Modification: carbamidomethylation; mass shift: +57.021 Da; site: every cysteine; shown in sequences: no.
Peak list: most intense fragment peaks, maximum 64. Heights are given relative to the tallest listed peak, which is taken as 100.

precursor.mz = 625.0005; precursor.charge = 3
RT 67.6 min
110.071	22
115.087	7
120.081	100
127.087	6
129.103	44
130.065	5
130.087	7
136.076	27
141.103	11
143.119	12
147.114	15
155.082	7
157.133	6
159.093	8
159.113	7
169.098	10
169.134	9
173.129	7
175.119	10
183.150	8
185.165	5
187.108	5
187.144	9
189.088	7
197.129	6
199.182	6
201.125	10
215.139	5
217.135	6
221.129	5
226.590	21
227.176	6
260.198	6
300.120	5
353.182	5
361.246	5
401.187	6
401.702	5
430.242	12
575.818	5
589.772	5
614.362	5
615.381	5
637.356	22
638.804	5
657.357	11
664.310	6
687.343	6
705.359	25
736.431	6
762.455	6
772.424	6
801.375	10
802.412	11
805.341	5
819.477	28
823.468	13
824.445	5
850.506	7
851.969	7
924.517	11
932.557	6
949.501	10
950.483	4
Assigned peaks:
- immonium F, 120.081
- y1-H2O, 129.103
- y1-NH3, 130.087
- y1, 147.114
- y2, 260.198
- b6^2, 353.182
- y3, 361.246
- y10-H2O^2, 575.818
- y5, 637.356
- b6-H2O, 687.343
- b6, 705.359
- y6, 736.431
- b7, 802.412
- y7, 823.468
- y8, 924.517
Possible sequences:
1. KSVQFDPFTSVFETLK: high
Modified residues: none; Molecular formula: C88H133N19O26
Another precursor seems to contribute: ESTLGFVDLLR, charge 2, m/z 625.35; its peaks: y1 175.119, y5 615.381, y6 762.455, y7 819.477, y8 932.557

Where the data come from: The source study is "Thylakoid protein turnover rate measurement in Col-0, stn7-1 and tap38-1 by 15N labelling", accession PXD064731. The sample is from Arabidopsis thaliana. Experimental condition: strain: Col-0; genotype: wild type; treatment: 15N metabolic labelling. Proteins were cut into peptides with trypsin. Fragmentation: HCD; instrument: Orbitrap Exploris 240.